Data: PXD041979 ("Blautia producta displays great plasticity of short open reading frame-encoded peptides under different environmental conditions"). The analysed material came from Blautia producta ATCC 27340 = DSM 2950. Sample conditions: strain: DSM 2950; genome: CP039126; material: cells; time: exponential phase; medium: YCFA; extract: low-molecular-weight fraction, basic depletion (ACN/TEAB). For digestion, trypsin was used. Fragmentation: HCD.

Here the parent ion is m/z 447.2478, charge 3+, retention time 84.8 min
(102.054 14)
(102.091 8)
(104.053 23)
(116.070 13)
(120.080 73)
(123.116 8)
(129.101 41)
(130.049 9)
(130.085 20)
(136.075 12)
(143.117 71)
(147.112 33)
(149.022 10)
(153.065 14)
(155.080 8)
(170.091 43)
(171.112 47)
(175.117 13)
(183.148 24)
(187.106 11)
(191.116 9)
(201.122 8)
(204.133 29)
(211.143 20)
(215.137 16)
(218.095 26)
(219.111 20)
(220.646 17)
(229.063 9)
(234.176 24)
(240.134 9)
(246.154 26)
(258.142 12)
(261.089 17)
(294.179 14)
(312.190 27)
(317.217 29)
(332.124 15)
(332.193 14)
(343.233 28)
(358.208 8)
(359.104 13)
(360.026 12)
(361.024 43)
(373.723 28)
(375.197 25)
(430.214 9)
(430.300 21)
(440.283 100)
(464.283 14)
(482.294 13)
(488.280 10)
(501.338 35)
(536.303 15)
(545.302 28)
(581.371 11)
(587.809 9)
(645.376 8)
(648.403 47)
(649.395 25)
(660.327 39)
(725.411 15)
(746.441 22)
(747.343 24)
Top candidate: AVMEALDGLPPVK
Estimated confidence: 90%
Mods: none | Theoretical neutral mass: 1338.7217 Da | Explained intensity: 30% | Cleavages seen: 5 of 12 | Taxon: Blautia producta | Stretches of unproven order: A1-V2, M3-L6, D7-L9, P11-V12
What each peak is: y1 +K at 147.112 | y3 +PV at 343.233 | y4 +P at 440.283 | y4++ at 220.646 | y7 +DGL at 725.411 | b2 +AV at 171.112 | y1-H2O at 129.101 | y1-NH3 at 130.085 | a2 at 143.117 | int(PPV) at 294.179 | int(MEA) at 332.124 | immonium E at 102.054 | immonium M at 104.053